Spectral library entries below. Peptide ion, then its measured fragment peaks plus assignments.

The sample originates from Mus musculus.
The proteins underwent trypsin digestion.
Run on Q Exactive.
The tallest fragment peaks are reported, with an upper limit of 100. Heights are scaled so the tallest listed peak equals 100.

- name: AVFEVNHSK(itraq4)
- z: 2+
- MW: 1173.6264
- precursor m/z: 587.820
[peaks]
110.071 Th, 25 = Imm-H / 112.087 Th, 5 /
120.081 Th, 66 = Imm-F / 136.075 Th, 6 /
138.055 Th, 4 / 143.118 Th, 63 = a2 /
145.108 Th, 45 = cleaved tag / 145.114 Th, 6 /
158.092 Th, 17 / 163.119 Th, 7 /
171.113 Th, 33 = b2 / 175.119 Th, 78 /
179.064 Th, 9 / 188.150 Th, 5 /
201.123 Th, 4 / 216.145 Th, 6 /
219.149 Th, 5 = internal VF-CO / 225.099 Th, 4 = internal HS /
228.181 Th, 7 / 229.129 Th, 15 /
230.198 Th, 5 / 232.140 Th, 6 /
246.157 Th, 6 / 247.145 Th, 5 = internal VF /
249.123 Th, 27 = internal FE-CO / 249.151 Th, 4 /
252.109 Th, 10 = internal NH / 258.157 Th, 12 /
258.193 Th, 13 / 269.125 Th, 6 /
273.158 Th, 10 / 277.118 Th, 56 = internal FE /
285.134 Th, 5 / 287.135 Th, 4 /
288.202 Th, 5 / 289.146 Th, 4 /
291.215 Th, 59 = y1 / 298.152 Th, 5 /
299.135 Th, 10 / 306.664 Th, 6 = y4-NH3^2+ /
315.178 Th, 14 = y4^2+ / 318.181 Th, 19 = b3 /
342.148 Th, 11 / 356.199 Th, 9 = y5-NH3^2+ /
359.240 Th, 9 / 360.237 Th, 8 = y2-H2O /
364.712 Th, 9 = y5^2+ / 376.186 Th, 11 = internal VFE /
378.247 Th, 100 = y2 / 388.266 Th, 10 /
401.264 Th, 4 / 402.246 Th, 10 /
405.178 Th, 4 / 411.715 Th, 5 /
419.229 Th, 7 = a4 / 419.273 Th, 7 /
420.228 Th, 7 = y6-H2O^2+ / 429.235 Th, 7 = y6^2+ /
447.223 Th, 11 = b4 / 458.311 Th, 6 /
462.232 Th, 4 / 472.263 Th, 8 /
474.242 Th, 21 / 476.213 Th, 5 /
485.250 Th, 5 / 487.299 Th, 4 /
494.255 Th, 6 = y7-NH3^2+ / 497.296 Th, 11 = y3-H2O /
502.768 Th, 16 = y7^2+ / 515.306 Th, 47 = y3 /
518.341 Th, 7 / 522.217 Th, 5 /
541.760 Th, 7 / 543.300 Th, 10 = y8-H2O^2+ /
558.339 Th, 6 / 561.299 Th, 9 /
566.831 Th, 5 / 577.289 Th, 4 /
594.310 Th, 5 / 595.296 Th, 8 /
612.322 Th, 17 = y4-NH3 / 616.344 Th, 8 /
629.348 Th, 34 = y4 / 631.428 Th, 5 /
656.385 Th, 5 / 702.462 Th, 5 /
711.392 Th, 9 = y5-NH3 / 728.419 Th, 22 = y5 /
745.385 Th, 6 / 839.342 Th, 10 /
839.453 Th, 5 = y6-H2O / 840.442 Th, 5 /
857.461 Th, 15 = y6 / 872.372 Th, 5 /
892.453 Th, 19 / 930.349 Th, 10 /
987.504 Th, 6 = y7-NH3 / 1004.528 Th, 16 = y7 /
1029.521 Th, 32 / 1030.428 Th, 7
Confidence: secure, 99%

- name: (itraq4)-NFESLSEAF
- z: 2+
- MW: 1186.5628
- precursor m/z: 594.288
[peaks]
102.055 Th, 33 = Imm-E / 110.071 Th, 38 /
120.081 Th, 91 = Imm-F / 130.050 Th, 4 /
136.076 Th, 35 / 145.108 Th, 28 = cleaved tag /
155.081 Th, 6 / 156.077 Th, 13 /
158.092 Th, 4 / 159.092 Th, 35 /
166.086 Th, 100 = y1 / 171.076 Th, 7 /
173.092 Th, 6 / 173.128 Th, 9 = internal SL-CO /
175.119 Th, 26 / 183.113 Th, 7 = internal SL-H2O /
189.087 Th, 7 = internal ES-CO / 191.118 Th, 6 /
197.128 Th, 4 / 199.071 Th, 18 = internal ES-H2O /
201.123 Th, 5 = internal SL / 202.082 Th, 6 /
211.180 Th, 13 / 217.082 Th, 25 = internal ES /
221.084 Th, 4 / 228.052 Th, 12 /
229.130 Th, 4 / 237.123 Th, 33 = y2 /
239.175 Th, 13 / 244.177 Th, 8 /
258.192 Th, 7 / 259.152 Th, 27 = b1 /
262.151 Th, 4 / 270.108 Th, 6 = internal SEA-H2O /
270.144 Th, 6 / 272.172 Th, 4 /
285.008 Th, 4 / 288.119 Th, 5 = internal SEA /
291.215 Th, 31 / 302.152 Th, 4 /
311.650 Th, 4 / 329.230 Th, 5 /
355.070 Th, 6 / 356.069 Th, 9 /
357.095 Th, 5 / 374.158 Th, 6 /
378.226 Th, 5 = a2 / 379.701 Th, 13 /
388.268 Th, 7 / 404.299 Th, 5 /
406.222 Th, 17 = b2 / 412.267 Th, 7 /
413.270 Th, 11 / 414.212 Th, 9 /
414.284 Th, 5 / 423.217 Th, 8 /
430.244 Th, 4 / 448.740 Th, 4 /
454.280 Th, 9 / 457.174 Th, 4 /
471.305 Th, 19 / 486.304 Th, 7 /
491.331 Th, 4 / 492.294 Th, 5 /
493.205 Th, 8 / 507.268 Th, 12 = a3 /
512.770 Th, 6 / 535.263 Th, 66 = b3 /
564.243 Th, 9 / 570.373 Th, 16 /
573.298 Th, 8 / 574.303 Th, 9 /
577.274 Th, 5 / 601.346 Th, 6 /
604.285 Th, 68 = b4-H2O / 621.339 Th, 14 /
622.295 Th, 87 = b4 / 638.256 Th, 5 /
641.410 Th, 16 / 646.368 Th, 5 /
672.369 Th, 7 / 673.371 Th, 11 /
674.278 Th, 5 / 688.380 Th, 8 /
689.374 Th, 6 / 707.384 Th, 12 = a5 /
712.449 Th, 7 / 717.369 Th, 38 = b5-H2O /
730.410 Th, 4 / 731.407 Th, 5 /
735.379 Th, 22 = b5 / 749.377 Th, 6 /
794.417 Th, 5 = a6 / 804.401 Th, 76 = b6-H2O /
822.413 Th, 23 = b6 / 851.440 Th, 5 /
883.377 Th, 5 / 933.442 Th, 14 = b7-H2O /
951.452 Th, 9 = b7 / 1042.605 Th, 4
Confidence: secure, 99%

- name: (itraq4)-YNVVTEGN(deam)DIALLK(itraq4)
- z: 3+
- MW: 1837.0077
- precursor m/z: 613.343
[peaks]
102.055 Th, 6 = Imm-E / 104.053 Th, 3 /
110.071 Th, 3 / 120.081 Th, 12 /
136.076 Th, 13 = Imm-Y / 145.108 Th, 12 = cleaved tag /
157.134 Th, 9 = internal IA-CO / 158.092 Th, 3 /
159.092 Th, 5 / 173.056 Th, 5 = internal GN(deam) /
175.119 Th, 17 / 183.113 Th, 4 = internal VT-H2O /
185.128 Th, 6 = internal IA / 199.181 Th, 3 /
201.124 Th, 10 = internal VT / 203.103 Th, 6 = internal TE-CO /
213.087 Th, 4 = internal TE-H2O / 226.119 Th, 11 /
228.182 Th, 3 / 229.118 Th, 4 = internal DI /
231.062 Th, 3 = internal N(deam)D / 231.097 Th, 13 = internal TE /
246.194 Th, 4 / 284.087 Th, 6 /
288.082 Th, 11 = internal GN(deam)D / 289.210 Th, 4 /
291.215 Th, 100 = y1 / 301.200 Th, 3 /
308.173 Th, 7 = b1 / 312.155 Th, 3 /
329.230 Th, 5 / 352.199 Th, 6 /
361.204 Th, 3 / 392.262 Th, 3 /
399.114 Th, 5 / 401.286 Th, 3 /
402.215 Th, 3 / 402.291 Th, 13 /
403.145 Th, 3 = internal TEGN(deam) / 404.299 Th, 99 = y2 /
405.229 Th, 3 / 416.719 Th, 5 /
417.125 Th, 7 = internal EGN(deam)D / 422.216 Th, 37 = b2 /
422.742 Th, 6 / 492.293 Th, 12 /
493.290 Th, 27 = a3 / 500.165 Th, 6 /
515.298 Th, 4 / 515.379 Th, 4 /
517.383 Th, 60 = y3 / 518.173 Th, 12 /
519.281 Th, 5 / 521.284 Th, 99 = b3 /
524.245 Th, 3 / 531.252 Th, 7 /
560.255 Th, 3 / 565.276 Th, 3 /
586.416 Th, 4 / 588.420 Th, 90 = y4 /
591.299 Th, 3 / 592.359 Th, 6 = a4 /
618.351 Th, 3 / 620.353 Th, 79 = b4 /
630.326 Th, 4 / 644.348 Th, 10 /
660.386 Th, 18 / 662.293 Th, 3 /
668.373 Th, 6 / 677.318 Th, 3 /
677.375 Th, 3 / 678.355 Th, 4 /
679.313 Th, 8 / 701.504 Th, 7 = y5 /
703.391 Th, 26 = b5-H2O / 709.384 Th, 3 /
716.377 Th, 9 / 721.400 Th, 18 = b5 /
732.367 Th, 3 / 743.408 Th, 4 /
745.395 Th, 9 / 791.340 Th, 3 /
816.534 Th, 3 = y6 / 832.433 Th, 12 = b6-H2O /
844.471 Th, 5 / 848.415 Th, 3 /
850.444 Th, 13 = b6 / 861.423 Th, 8 /
874.370 Th, 3 / 885.497 Th, 3 /
907.467 Th, 4 = b7 / 931.440 Th, 3 /
988.581 Th, 3 = y8 / 1022.492 Th, 8 = b8 /
1044.524 Th, 3 / 1119.508 Th, 5 = b9-H2O /
1136.519 Th, 3 / 1137.519 Th, 58 = b9 /
1203.640 Th, 3 / 1250.606 Th, 3 = b10
Confidence: secure, 99%

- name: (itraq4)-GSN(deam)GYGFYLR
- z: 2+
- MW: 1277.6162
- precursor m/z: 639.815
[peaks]
110.071 Th, 6 / 120.081 Th, 12 = Imm-F /
136.076 Th, 27 = Imm-Y / 145.109 Th, 69 = cleaved tag /
156.113 Th, 4 / 158.093 Th, 7 = y1-NH3 /
174.135 Th, 10 = a1 / 175.119 Th, 39 = y1 /
187.144 Th, 4 / 202.130 Th, 14 = b1 /
215.139 Th, 5 / 228.183 Th, 8 /
229.118 Th, 4 / 230.198 Th, 19 /
245.077 Th, 8 / 249.160 Th, 6 /
258.193 Th, 28 / 261.168 Th, 9 = a2 /
271.176 Th, 10 = y2-NH3 / 277.155 Th, 4 /
288.203 Th, 5 = y2 / 289.163 Th, 15 = b2 /
291.215 Th, 82 / 307.174 Th, 16 /
330.166 Th, 6 / 332.205 Th, 7 /
338.183 Th, 6 / 341.230 Th, 9 /
348.236 Th, 4 / 358.161 Th, 7 /
359.241 Th, 21 / 362.252 Th, 46 /
368.161 Th, 6 = internal YGF / 386.180 Th, 5 = b3-H2O /
397.186 Th, 4 / 400.304 Th, 4 /
402.247 Th, 4 / 404.190 Th, 71 = b3 /
415.243 Th, 4 / 420.258 Th, 7 /
425.183 Th, 3 = internal GYGF / 426.320 Th, 4 /
428.299 Th, 6 / 431.273 Th, 5 /
434.240 Th, 8 = y3-NH3 / 444.331 Th, 8 /
449.284 Th, 70 / 451.265 Th, 4 = y3 /
454.315 Th, 5 / 459.208 Th, 5 /
461.213 Th, 7 = b4 / 472.325 Th, 12 /
512.824 Th, 4 / 519.327 Th, 5 /
524.246 Th, 7 / 533.344 Th, 5 /
543.328 Th, 5 / 560.252 Th, 4 /
562.369 Th, 35 / 569.343 Th, 3 /
587.353 Th, 49 / 596.280 Th, 3 = a5 /
624.273 Th, 4 = b5 / 630.377 Th, 11 /
630.812 Th, 4 = prec-H2O^2+ / 648.371 Th, 4 /
655.355 Th, 7 = y5 / 661.306 Th, 5 /
669.337 Th, 14 / 672.369 Th, 4 /
673.402 Th, 13 / 681.297 Th, 19 = b6 /
688.403 Th, 5 / 691.412 Th, 41 /
716.396 Th, 30 / 729.392 Th, 7 /
800.370 Th, 10 = a7 / 806.439 Th, 39 /
816.467 Th, 4 / 818.420 Th, 5 = y6 /
828.366 Th, 17 = b7 / 829.480 Th, 9 /
858.415 Th, 5 = y7-NH3 / 875.442 Th, 100 = y7 /
898.499 Th, 4 / 901.420 Th, 6 /
916.513 Th, 3 / 919.523 Th, 20 /
944.464 Th, 8 / 972.458 Th, 4 /
973.444 Th, 5 = y8-NH3 / 990.469 Th, 18 = y8 /
991.450 Th, 6 / 1002.560 Th, 5 /
1020.571 Th, 41 / 1025.435 Th, 3 /
1077.500 Th, 11 = y9 / 1115.645 Th, 6 /
1133.656 Th, 37 / 1134.523 Th, 35
Confidence: secure, 99%

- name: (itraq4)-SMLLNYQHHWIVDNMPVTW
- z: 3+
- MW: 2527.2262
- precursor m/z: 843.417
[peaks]
101.071 Th, 8 = Imm-Q / 104.053 Th, 14 = Imm-M /
110.071 Th, 94 = Imm-H / 120.081 Th, 33 /
130.065 Th, 10 / 136.076 Th, 44 = Imm-Y /
145.109 Th, 32 = cleaved tag / 146.060 Th, 10 /
159.092 Th, 54 = Imm-W / 169.133 Th, 60 = internal PV-CO /
175.119 Th, 35 / 183.149 Th, 10 /
188.071 Th, 100 / 197.128 Th, 33 = internal PV /
201.124 Th, 17 = internal VT / 202.131 Th, 10 /
205.097 Th, 70 = y1 / 211.144 Th, 7 /
228.135 Th, 8 = internal LN / 232.141 Th, 23 = b1 /
240.098 Th, 11 / 245.092 Th, 12 /
246.157 Th, 9 / 247.131 Th, 8 = internal HH-CO /
260.139 Th, 12 / 272.175 Th, 16 /
275.125 Th, 10 = internal HH / 280.165 Th, 15 = internal PVT-H2O /
288.134 Th, 11 = y2-H2O / 291.215 Th, 42 /
292.129 Th, 7 = internal YQ / 296.150 Th, 12 = internal HW-CO /
298.176 Th, 32 = internal PVT / 301.200 Th, 11 /
306.144 Th, 87 = y2 / 324.144 Th, 15 = internal HW /
329.146 Th, 7 = internal VDN / 333.181 Th, 7 /
345.225 Th, 22 / 361.176 Th, 9 /
363.181 Th, 38 = b2 / 388.269 Th, 7 /
416.227 Th, 38 / 419.218 Th, 8 /
437.231 Th, 8 = internal HWI / 444.294 Th, 18 /
448.270 Th, 28 = a3 / 461.204 Th, 7 = internal HHW /
476.267 Th, 82 = b3 / 501.316 Th, 14 /
502.267 Th, 10 = y4 / 518.344 Th, 10 /
545.269 Th, 27 / 566.290 Th, 20 = b8^2+ /
589.349 Th, 29 = b4 / 594.972 Th, 8 /
601.381 Th, 10 / 612.822 Th, 10 /
617.291 Th, 9 / 620.822 Th, 43 /
629.373 Th, 36 / 634.323 Th, 7 /
634.820 Th, 56 = b9^2+ / 644.337 Th, 13 /
663.333 Th, 9 / 680.290 Th, 10 /
703.394 Th, 45 = b5 / 705.867 Th, 7 /
713.862 Th, 32 / 727.372 Th, 12 /
727.859 Th, 38 = b10^2+ / 742.458 Th, 10 /
745.383 Th, 7 / 765.373 Th, 11 /
784.402 Th, 30 = b11^2+ / 829.492 Th, 13 /
833.940 Th, 9 = b12^2+ / 838.466 Th, 7 = a6 /
841.497 Th, 8 / 866.457 Th, 35 = b6 /
883.482 Th, 11 / 890.334 Th, 8 /
891.448 Th, 19 = b13^2+ / 939.964 Th, 8 = b14-NH3^2+ /
942.577 Th, 10 / 948.475 Th, 17 = b14^2+ /
966.521 Th, 8 = a7 / 979.458 Th, 8 /
994.514 Th, 40 = b7 / 1019.380 Th, 7 /
1043.622 Th, 29 / 1087.583 Th, 8 /
1092.538 Th, 11 / 1103.584 Th, 11 = a8 /
1131.572 Th, 31 = b8 / 1142.693 Th, 11 /
1240.635 Th, 9 = a9 / 1268.635 Th, 13 = b9 /
1271.737 Th, 12 / 1542.844 Th, 16
Confidence: secure, 99%

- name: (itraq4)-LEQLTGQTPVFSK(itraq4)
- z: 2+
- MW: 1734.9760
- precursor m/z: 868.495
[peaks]
101.071 Th, 4 = Imm-Q / 110.071 Th, 25 /
120.081 Th, 9 = Imm-F / 126.055 Th, 4 /
136.076 Th, 7 / 138.055 Th, 15 /
145.108 Th, 49 = cleaved tag / 145.114 Th, 6 /
158.092 Th, 4 = internal GQ-CO / 159.076 Th, 3 = internal TG /
159.091 Th, 4 / 163.119 Th, 5 /
167.081 Th, 3 / 169.133 Th, 13 = internal PV-CO /
175.119 Th, 23 / 176.103 Th, 3 /
186.086 Th, 3 = internal GQ / 197.128 Th, 10 = internal PV /
204.087 Th, 3 / 212.103 Th, 7 /
213.087 Th, 4 / 215.139 Th, 5 = internal LT /
228.183 Th, 8 / 230.198 Th, 19 = a1 /
240.098 Th, 4 = internal EQ-H2O / 242.150 Th, 4 = internal QL /
246.157 Th, 4 / 246.195 Th, 3 /
254.149 Th, 3 / 258.108 Th, 4 = internal EQ /
258.193 Th, 29 = b1 / 260.136 Th, 11 /
269.124 Th, 3 = internal TGQ-H2O / 274.152 Th, 6 /
280.164 Th, 4 = internal TPV-H2O / 286.121 Th, 4 /
287.135 Th, 9 = internal TGQ / 291.215 Th, 59 = y1 /
298.176 Th, 5 = internal TPV / 301.198 Th, 4 /
304.041 Th, 4 / 326.115 Th, 3 /
327.216 Th, 3 / 338.182 Th, 13 /
344.196 Th, 6 = internal PVF / 353.181 Th, 3 /
359.205 Th, 3 / 359.241 Th, 12 = a2 /
360.239 Th, 5 = y2-H2O / 373.222 Th, 4 /
378.246 Th, 75 = y2 / 381.212 Th, 4 /
387.236 Th, 33 = b2 / 388.182 Th, 5 = internal TGQT /
388.267 Th, 7 / 404.262 Th, 19 /
405.256 Th, 4 / 412.179 Th, 3 /
413.218 Th, 3 / 418.129 Th, 4 /
449.168 Th, 3 / 451.245 Th, 8 /
487.300 Th, 24 = a3 / 497.284 Th, 5 = b3-H2O /
507.306 Th, 5 = y3-H2O / 514.294 Th, 6 /
515.295 Th, 100 = b3 / 525.315 Th, 66 = y3 /
551.258 Th, 6 / 589.276 Th, 6 /
594.286 Th, 4 / 600.383 Th, 16 = a4 /
610.366 Th, 5 = b4-H2O / 624.384 Th, 5 = y4 /
628.379 Th, 32 = b4 / 703.425 Th, 6 = y5-H2O /
711.417 Th, 15 = b5-H2O / 720.438 Th, 4 /
721.436 Th, 86 = y5 / 729.424 Th, 11 = b5 /
734.314 Th, 4 / 768.436 Th, 5 = b6-H2O /
778.455 Th, 6 / 786.451 Th, 10 = b6 /
788.369 Th, 5 / 803.473 Th, 8 /
822.484 Th, 16 = y6 / 865.417 Th, 4 /
898.490 Th, 3 / 914.505 Th, 9 = b7 /
933.514 Th, 4 = y7-NH3 / 943.537 Th, 4 /
997.541 Th, 5 = b8-H2O / 1007.566 Th, 13 = y8 /
1066.535 Th, 4 / 1108.614 Th, 14 = y9 /
1137.620 Th, 4 / 1221.695 Th, 4 = y10 /
1593.515 Th, 3 / 1600.267 Th, 3
Confidence: secure, 99%